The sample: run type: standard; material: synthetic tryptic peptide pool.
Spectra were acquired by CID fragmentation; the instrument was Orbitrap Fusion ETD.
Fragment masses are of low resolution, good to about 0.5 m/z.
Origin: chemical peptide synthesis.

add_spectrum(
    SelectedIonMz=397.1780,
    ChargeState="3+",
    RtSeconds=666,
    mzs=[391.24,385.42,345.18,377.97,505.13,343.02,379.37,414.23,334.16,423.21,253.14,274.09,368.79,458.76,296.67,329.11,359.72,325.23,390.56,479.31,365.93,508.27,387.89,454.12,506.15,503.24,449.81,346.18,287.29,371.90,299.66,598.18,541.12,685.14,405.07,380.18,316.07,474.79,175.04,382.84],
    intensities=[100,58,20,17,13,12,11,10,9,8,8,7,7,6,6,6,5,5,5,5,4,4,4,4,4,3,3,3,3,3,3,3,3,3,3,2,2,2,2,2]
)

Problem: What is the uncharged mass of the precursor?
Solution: Applying (m/z − 1.00728) × 3 yields 1188.512 Da.

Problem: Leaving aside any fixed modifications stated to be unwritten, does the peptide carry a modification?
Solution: Yes. To report: carbamidomethylation on C1 and carbamidomethylation on C8.

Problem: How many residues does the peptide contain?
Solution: 11 residues in total.

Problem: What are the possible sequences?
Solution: {"C[Carbamidomethyl]HGVSGSC[Carbamidomethyl]AVR": 0.99}

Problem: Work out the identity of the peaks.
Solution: parent-H2O+++ 391.24; y3 345.18; y4 505.13; b7++ 343.02; b8-H2O++ 414.23; b7-H2O++ 334.16; b8++ 423.21; y2 274.09; y7++ 368.79; b9++ 458.76; y5++ 296.67; y6++ 325.23; b10++ 508.27; b4 454.12; y4 13C 506.15; b6++ 299.66; b6 598.18; b5 541.12; b7 685.14; y1 175.04

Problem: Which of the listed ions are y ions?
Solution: y1, y2, y3, y4, y5, y6 and y7.

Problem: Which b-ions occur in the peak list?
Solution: b4, b5, b6, b7, b8, b9 and b10.

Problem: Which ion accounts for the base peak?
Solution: At m/z 391.24 the ion is parent-H2O+++, which denotes the whole peptide after loss of water.